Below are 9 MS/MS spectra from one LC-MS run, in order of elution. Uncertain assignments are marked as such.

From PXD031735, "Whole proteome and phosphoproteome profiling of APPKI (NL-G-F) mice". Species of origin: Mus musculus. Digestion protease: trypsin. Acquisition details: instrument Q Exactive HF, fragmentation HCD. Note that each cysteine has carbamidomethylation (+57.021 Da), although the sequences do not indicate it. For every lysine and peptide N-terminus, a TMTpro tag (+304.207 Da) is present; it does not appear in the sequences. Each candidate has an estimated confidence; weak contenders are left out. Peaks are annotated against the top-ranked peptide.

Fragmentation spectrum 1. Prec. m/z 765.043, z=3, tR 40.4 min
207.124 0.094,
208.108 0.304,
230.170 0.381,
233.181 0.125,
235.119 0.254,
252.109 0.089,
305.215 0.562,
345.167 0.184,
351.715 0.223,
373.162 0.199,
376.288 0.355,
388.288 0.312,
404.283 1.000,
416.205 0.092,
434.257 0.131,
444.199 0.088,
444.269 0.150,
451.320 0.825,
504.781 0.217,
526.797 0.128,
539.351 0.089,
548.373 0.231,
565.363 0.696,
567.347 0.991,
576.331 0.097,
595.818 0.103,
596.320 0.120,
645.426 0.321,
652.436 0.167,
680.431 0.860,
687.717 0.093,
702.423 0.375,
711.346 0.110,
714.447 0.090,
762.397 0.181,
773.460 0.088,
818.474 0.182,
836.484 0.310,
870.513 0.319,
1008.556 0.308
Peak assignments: PH-CO internal (207.124) | PH internal (235.119) | HN internal (252.109) | intact tag (305.215) | y3(2+) (351.715) | a1 (376.288) | b1 (404.283) | y1 (451.320) | a2 (539.351) | y2 (565.363) | b2 (567.347) | a3 (652.436) | b3 (680.431) | y3 (702.423) | b10-H3PO4(2+) (711.346) | y4 (773.460) | b5-H3PO4 (836.484) | y5 (870.513)
Proposed peptide: VYISS(ph)PHS(ph)SPAHNK isolated at M+1
Chance of being right: 0.40
Other candidates: VYISS(ph)PHSS(ph)PAHNK isolated at M+1 (prob. 0.35); VYISSPHS(ph)S(ph)PAHNK isolated at M+1 (prob. 0.10); VYIS(ph)SPHS(ph)SPAHNK isolated at M+1 (prob. 0.05)
Too few site-determining ions to place the modification firmly.
Source protein: WD repeat-containing protein 11 (Wdr11, Q8K1X1) | Protein's organism: Mus musculus | Measured neutral mass: 2292.107 Da (M+1 peak)

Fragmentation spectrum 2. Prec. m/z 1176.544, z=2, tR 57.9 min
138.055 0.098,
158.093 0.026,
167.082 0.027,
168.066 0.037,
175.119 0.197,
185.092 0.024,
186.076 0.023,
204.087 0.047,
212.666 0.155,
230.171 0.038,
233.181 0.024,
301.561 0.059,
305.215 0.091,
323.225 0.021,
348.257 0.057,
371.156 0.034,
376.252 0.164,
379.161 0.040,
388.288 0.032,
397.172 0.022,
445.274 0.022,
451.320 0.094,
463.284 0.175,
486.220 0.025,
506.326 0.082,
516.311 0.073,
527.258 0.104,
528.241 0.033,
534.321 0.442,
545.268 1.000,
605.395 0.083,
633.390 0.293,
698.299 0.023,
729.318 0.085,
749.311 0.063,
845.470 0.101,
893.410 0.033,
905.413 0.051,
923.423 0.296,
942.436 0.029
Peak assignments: y1-NH3 (158.093) | PS-H2O internal (167.082) | y1 (175.119) | PS internal (185.092) | intact tag (305.215) | a1 (348.257) | DPSA internal (371.156) | b1 (376.252) | PDPS internal (397.172) | b2-H2O (445.274) | b2 (463.284) | PSSVD internal (486.220) | a3 (506.326) | b3-H2O (516.311) | y5-H2O (527.258) | y5-NH3 (528.241) | b3 (534.321) | y5 (545.268) | a4 (605.395) | b4 (633.390) | y7-H3PO4 (729.318) | b6 (845.470) | y9-H3PO4 (923.423)
Proposed peptide: ASAVPDPSSVDPPS(ph)DPSADR isolated at M+1
Chance of being right: 0.85
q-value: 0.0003 | Source protein: APC membrane recruitment protein 2 (Amer2, Q8CCJ4) | Protein's organism: Mus musculus | Measured neutral mass: 2351.073 Da (M+1 peak) | Residues whose order the peaks leave open: P5-D6, P7-D15, P16-D19

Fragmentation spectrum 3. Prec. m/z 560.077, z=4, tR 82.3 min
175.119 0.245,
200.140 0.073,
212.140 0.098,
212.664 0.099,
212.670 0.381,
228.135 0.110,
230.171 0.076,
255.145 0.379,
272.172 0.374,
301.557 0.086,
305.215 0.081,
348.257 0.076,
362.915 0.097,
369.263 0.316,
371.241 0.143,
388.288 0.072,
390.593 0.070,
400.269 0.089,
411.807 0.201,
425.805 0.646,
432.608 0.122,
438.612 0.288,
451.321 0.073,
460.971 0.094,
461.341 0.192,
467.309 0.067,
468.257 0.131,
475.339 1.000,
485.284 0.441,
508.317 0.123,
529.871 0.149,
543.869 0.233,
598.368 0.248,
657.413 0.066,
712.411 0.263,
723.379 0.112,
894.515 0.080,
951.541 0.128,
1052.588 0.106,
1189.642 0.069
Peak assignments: y1 (175.119) | LN-CO internal (200.140) | LN internal (228.135) | y2-NH3 (255.145) | y2 (272.172) | intact tag (305.215) | b4(3+) (362.915) | b1(2+) (369.263) | y3 (371.241) | b2(2+) (425.805) | y4-NH3 (468.257) | b3(2+) (475.339) | y4 (485.284) | b4(2+) (543.869) | y5 (598.368) | b7-H3PO4(2+) (657.413) | y6 (712.411) | y8-H3PO4 (894.515) | y9-H3PO4 (951.541) | y10-H3PO4 (1052.588) | y11-H3PO4 (1189.642)
Proposed peptide: KLVHTGS(ph)LNINVPR isolated at M+1
Chance of being right: 0.95
Source protein: 3',5'-cyclic-AMP phosphodiesterase 4A (Pde4a, O89084) | Protein's organism: Mus musculus | Measured neutral mass: 2236.279 Da (M+1 peak) | Residues whose order the peaks leave open: T5-L8

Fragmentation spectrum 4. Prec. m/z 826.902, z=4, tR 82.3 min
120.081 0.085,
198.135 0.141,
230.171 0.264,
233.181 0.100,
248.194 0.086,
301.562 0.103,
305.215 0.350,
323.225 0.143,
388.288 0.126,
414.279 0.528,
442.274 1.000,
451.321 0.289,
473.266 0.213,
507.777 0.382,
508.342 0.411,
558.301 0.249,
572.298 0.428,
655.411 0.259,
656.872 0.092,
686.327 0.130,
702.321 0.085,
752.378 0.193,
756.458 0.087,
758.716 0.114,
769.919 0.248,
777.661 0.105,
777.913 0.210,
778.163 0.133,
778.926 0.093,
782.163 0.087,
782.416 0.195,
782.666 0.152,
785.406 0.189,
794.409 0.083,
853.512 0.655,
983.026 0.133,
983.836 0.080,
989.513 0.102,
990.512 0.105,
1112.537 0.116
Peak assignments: imm(F) (120.081) | intact tag (305.215) | a1 (414.279) | b1 (442.274) | y1 (451.321) | b5(2+) (473.266) | b6-H3PO4(2+) (507.777) | y2 (508.342) | b7-H3PO4(2+) (572.298) | y3 (655.411) | y9-H3PO4(2+) (656.872) | y4 (756.458) | y11-H3PO4(2+) (769.919) | b11-H3PO4(2+) (785.406) | y5 (853.512) | y15-H3PO4(2+) (983.026)
Proposed peptide: HPSYRS(ph)EPSLEPESFRS(ph)PTFGK isolated at M+1
Chance of being right: 0.80
Other candidates: HPSYRS(ph)EPSLEPES(ph)FRSPTFGK isolated at M+1 (prob. 0.10)
Too few site-determining ions to place the modification firmly.
Source protein: Palmitoyltransferase ZDHHC5 (Zdhhc5, Q8VDZ4) | Protein's organism: Mus musculus | Measured neutral mass: 3303.579 Da (M+1 peak)

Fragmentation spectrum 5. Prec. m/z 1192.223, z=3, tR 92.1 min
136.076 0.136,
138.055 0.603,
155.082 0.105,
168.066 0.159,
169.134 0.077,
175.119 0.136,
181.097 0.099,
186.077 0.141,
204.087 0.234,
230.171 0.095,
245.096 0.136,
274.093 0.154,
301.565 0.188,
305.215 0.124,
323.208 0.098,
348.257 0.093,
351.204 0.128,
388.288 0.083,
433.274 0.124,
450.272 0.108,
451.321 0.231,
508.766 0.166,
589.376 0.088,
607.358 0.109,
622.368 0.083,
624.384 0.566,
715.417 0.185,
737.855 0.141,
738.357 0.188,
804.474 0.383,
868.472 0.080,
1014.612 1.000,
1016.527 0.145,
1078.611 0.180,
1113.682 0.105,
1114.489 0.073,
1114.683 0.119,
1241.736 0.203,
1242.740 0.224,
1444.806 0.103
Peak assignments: imm(Y) (136.076) | y1 (175.119) | intact tag (305.215) | PGPV internal (351.204) | b1 (433.274) | PGPVV internal (450.272) | b6-H3PO4(2+) (508.766) | b2 (589.376) | y6-NH3 (607.358) | y6 (624.384) | b4-H3PO4 (715.417) | b10-H3PO4(2+) (737.855) | b10-H3PO4(2+) M+1 (738.357) | y8-CH4SO (804.474) | y8 (868.472) | y10-CH4SO (1014.612) | b6-H3PO4 (1016.527) | y10 (1078.611) | y11-CH4SO (1113.682) | y11-CH4SO M+1 (1114.683) | y13-CH4SO (1241.736) | y13-CH4SO M+1 (1242.740)
Proposed peptide: QRGS(ph)WDSQQDGSGYESDGAVPLPM(ox)PGPVVR isolated at M+2
Chance of being right: 0.90
Source protein: Rho GTPase-activating protein 39 (Arhgap39, P59281) | Protein's organism: Mus musculus | Measured neutral mass: 3573.647 Da (M+2 peak) | Residues whose order the peaks leave open: G3-V20, P21-L22, P23-M24, P25-V29

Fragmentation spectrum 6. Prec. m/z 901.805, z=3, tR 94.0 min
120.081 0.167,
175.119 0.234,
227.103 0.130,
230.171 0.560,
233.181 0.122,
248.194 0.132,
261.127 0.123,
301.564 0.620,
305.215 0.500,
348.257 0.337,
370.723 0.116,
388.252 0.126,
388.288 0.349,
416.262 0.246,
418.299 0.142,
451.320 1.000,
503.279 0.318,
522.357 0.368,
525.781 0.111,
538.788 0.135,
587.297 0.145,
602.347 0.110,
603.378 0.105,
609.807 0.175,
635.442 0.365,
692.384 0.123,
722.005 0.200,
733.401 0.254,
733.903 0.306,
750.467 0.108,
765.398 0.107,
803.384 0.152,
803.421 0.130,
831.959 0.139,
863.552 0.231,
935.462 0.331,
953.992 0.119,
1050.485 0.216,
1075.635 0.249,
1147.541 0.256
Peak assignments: imm(F) (120.081) | intact tag (305.215) | y1 (451.320) | b2-CH4SO (503.279) | y2 (522.357) | y3 (635.442) | y4 (750.467) | b8-H3PO4(2+) (765.398) | b5-CH4SO (803.384) | y5 (863.552) | y7 (1075.635)
Proposed peptide: M(ox)DEGNFKT(ph)PDIDLAK isolated at M+1
Chance of being right: 0.90
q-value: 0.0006 | Source protein: Neural cell adhesion molecule 1 (Ncam1, P13595) | Protein's organism: Mus musculus | Measured neutral mass: 2702.393 Da (M+1 peak) | Residues whose order the peaks leave open: M1-T8, P9-D10

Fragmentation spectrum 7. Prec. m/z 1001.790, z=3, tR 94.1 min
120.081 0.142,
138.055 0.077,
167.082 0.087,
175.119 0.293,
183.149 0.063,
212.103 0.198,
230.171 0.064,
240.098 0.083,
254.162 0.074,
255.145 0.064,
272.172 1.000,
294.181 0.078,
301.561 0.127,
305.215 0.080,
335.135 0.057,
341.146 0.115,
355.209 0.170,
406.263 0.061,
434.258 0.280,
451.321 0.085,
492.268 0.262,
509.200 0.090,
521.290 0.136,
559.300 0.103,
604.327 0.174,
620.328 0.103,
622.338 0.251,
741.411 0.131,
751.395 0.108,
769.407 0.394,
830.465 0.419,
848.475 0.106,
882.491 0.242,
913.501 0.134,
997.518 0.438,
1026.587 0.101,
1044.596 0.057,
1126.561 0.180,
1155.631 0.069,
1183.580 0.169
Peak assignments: imm(F) (120.081) | y1 (175.119) | PN internal (212.103) | y2-H2O (254.162) | y2-NH3 (255.145) | y2 (272.172) | intact tag (305.215) | PNE internal (341.146) | y3-H3PO4 (355.209) | a1 (406.263) | b1 (434.258) | y4-H3PO4 (492.268) | b2 (521.290) | b3-H2O (604.327) | y5-H3PO4 (620.328) | b3 (622.338) | a4 (741.411) | b4-H2O (751.395) | b4 (769.407) | y7-H3PO4 (830.465) | b5 (882.491) | b6 (997.518) | b7 (1126.561) | b8 (1183.580)
Proposed peptide: ESTFLDEGPNEQEIT(ph)PLQHT(ph)PR isolated at M+1
Chance of being right: 0.95
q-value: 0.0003 | Source protein: Microtubule-associated protein 1A (Map1a, Q9QYR6) | Protein's organism: Mus musculus | Measured neutral mass: 3002.348 Da (M+1 peak) | Residues whose order the peaks leave open: P9-T20

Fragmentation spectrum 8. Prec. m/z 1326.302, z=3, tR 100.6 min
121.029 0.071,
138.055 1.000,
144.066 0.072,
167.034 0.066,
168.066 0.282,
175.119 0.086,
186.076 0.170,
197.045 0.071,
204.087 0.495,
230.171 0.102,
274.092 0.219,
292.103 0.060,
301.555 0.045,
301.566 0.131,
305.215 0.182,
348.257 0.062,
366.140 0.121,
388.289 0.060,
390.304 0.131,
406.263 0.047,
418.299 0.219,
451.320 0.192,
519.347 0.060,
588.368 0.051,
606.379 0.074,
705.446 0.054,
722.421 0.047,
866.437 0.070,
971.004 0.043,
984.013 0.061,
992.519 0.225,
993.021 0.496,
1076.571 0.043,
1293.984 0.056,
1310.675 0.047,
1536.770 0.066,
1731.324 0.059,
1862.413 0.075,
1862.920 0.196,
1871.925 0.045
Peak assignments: y1 (175.119) | intact tag (305.215) | a1 (390.304) | b1 (418.299) | b2 (519.347) | b3-H2O (588.368) | b3 (606.379) | b4 (705.446) | y7 (866.437) | y17-NH3(2+) (984.013) | y17(2+) (992.519) | y17(2+) M+1 (993.021) | y9 (1076.571) | y11 (1310.675) | y13 (1536.770)
Proposed peptide: ITSVSTGNLCTEEQS(ph)PPPRPEAYPIPTQTYTR isolated at M+2
Chance of being right: 0.35
Other candidates: ITSVS(ph)TGNLCTEEQSPPPRPEAYPIPTQTYTR isolated at M+2 (prob. 0.25); ITSVST(ph)GNLCTEEQSPPPRPEAYPIPTQTYTR isolated at M+2 (prob. 0.15)
Too few site-determining ions to place the modification firmly.
Measured neutral mass: 3975.884 Da (M+2 peak)

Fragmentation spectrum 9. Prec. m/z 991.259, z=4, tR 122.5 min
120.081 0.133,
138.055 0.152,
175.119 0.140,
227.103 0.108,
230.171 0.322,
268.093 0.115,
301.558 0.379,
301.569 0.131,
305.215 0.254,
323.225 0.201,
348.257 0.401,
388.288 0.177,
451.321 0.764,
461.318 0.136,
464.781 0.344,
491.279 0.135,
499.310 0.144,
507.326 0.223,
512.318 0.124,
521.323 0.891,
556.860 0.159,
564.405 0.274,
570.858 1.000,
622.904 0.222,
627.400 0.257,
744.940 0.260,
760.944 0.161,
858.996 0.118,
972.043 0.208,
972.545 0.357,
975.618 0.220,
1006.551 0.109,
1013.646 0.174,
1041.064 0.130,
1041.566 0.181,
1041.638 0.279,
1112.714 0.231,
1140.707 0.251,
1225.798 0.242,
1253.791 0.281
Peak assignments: PE internal (227.103) | intact tag (305.215) | y1 (451.321) | b1 (461.318) | b6(2+) (464.781) | b7-H2O(2+) (512.318) | b7(2+) (521.323) | y2 (564.405) | b8(2+) (570.858) | y8(2+) (622.904) | b9(2+) (627.400) | y10(2+) (744.940) | y12(2+) (858.996) | y14(2+) (972.043) | y14(2+) M+1 (972.545) | y6 (975.618) | y15-H3PO4(2+) (1006.551) | a7 (1013.646) | b7 (1041.638) | a8 (1112.714) | b8 (1140.707) | a9 (1225.798) | b9 (1253.791)
Proposed peptide: RPTPATLVLTSDQS(ph)S(ph)PEIDEDRIPNSLLK isolated at M+1
Chance of being right: 0.40
Other candidates: RPTPATLVLTS(ph)DQSS(ph)PEIDEDRIPNSLLK isolated at M+1 (prob. 0.35); RPTPATLVLT(ph)SDQSS(ph)PEIDEDRIPNSLLK isolated at M+1 (prob. 0.10)
Too few site-determining ions to place the modification firmly.
Source protein: Protein phosphatase 1 regulatory subunit 1A (Ppp1r1a, Q9ERT9) | Protein's organism: Mus musculus | Measured neutral mass: 3961.007 Da (M+1 peak)